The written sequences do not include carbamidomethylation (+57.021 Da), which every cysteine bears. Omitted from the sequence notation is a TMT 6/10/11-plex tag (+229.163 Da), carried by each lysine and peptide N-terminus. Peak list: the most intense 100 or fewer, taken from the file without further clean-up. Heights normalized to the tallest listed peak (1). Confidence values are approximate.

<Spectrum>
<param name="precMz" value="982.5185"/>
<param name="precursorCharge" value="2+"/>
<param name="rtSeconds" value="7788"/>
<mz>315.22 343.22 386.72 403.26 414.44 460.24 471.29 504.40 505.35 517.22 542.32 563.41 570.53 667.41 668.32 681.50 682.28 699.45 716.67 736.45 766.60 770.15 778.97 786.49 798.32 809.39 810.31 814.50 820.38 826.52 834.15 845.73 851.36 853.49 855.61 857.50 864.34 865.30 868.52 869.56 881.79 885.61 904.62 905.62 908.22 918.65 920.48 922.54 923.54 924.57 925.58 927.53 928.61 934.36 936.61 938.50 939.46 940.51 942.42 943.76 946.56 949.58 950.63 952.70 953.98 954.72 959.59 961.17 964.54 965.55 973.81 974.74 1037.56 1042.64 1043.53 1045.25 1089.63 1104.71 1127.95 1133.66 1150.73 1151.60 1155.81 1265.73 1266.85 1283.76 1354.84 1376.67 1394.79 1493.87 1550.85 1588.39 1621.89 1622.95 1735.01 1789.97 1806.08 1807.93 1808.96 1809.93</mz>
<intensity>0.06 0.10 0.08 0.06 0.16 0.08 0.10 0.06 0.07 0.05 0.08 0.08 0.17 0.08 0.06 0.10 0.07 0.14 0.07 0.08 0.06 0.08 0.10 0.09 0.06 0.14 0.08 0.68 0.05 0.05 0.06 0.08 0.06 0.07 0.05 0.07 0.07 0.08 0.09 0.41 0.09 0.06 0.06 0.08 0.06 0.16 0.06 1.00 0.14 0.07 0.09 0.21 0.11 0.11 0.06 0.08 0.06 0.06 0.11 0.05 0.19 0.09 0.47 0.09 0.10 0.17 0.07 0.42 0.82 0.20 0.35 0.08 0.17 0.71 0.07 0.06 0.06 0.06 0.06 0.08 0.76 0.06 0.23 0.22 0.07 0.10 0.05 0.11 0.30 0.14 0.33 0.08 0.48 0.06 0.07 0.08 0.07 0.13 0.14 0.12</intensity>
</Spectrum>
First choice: IAGVEDIDIQANSAYR (99%)
Modified residues: only the fixed ones
Elemental formula: C82[13C]4H139N22[15N]O29
Explained intensity: 52%
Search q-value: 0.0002
Precursor neutral mass: 1963.022 Da
Order not shown by the fragments: N12-Y15
Fragment assignments:
* 922.54 = y8
* 1150.73 = y10
* 1042.64 = b8
* 814.50 = b6
* 1621.89 = y15
* 973.81 = prec-H2O++
* 1550.85 = y14
* 1394.79 = y12
* 1155.81 = b9
* 1265.73 = y11
* 927.53 = b7
* 1037.56 = y9
* 570.53 = b4
* 414.44 = b2
* 923.54 = y8 iso1
* 809.39 = y7
* 699.45 = b5
* 1493.87 = y13
* 1376.67 = y12-H2O
* 928.61 = b7 iso1
* 343.22 = b1
* 681.50 = b5-H2O or y6
* 1283.76 = b10
* 471.29 = b3
* 786.49 = a6
* 1789.97 = b15
* 905.62 = y8-NH3
* 1133.66 = y10-NH3
* 810.31 = y7 iso1
* 1043.53 = b8 iso1
* 904.62 = y8-H2O
* 1622.95 = y15 iso1
* 1151.60 = y10 iso1
* 1354.84 = b11

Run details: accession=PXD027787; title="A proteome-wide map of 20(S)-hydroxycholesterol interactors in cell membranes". Sample source (organism): Mus musculus. Conditions of this sample: strain: NIH3T3; material: cell lysate; extract: biotinylated 20(S)-hydroxycholesterol probe pulldown; method: TMT10plex labelling, real-time search. The digestion used trypsin. Precursor fragmentation: CID. The fragment scans are low resolution (about ±0.5 m/z).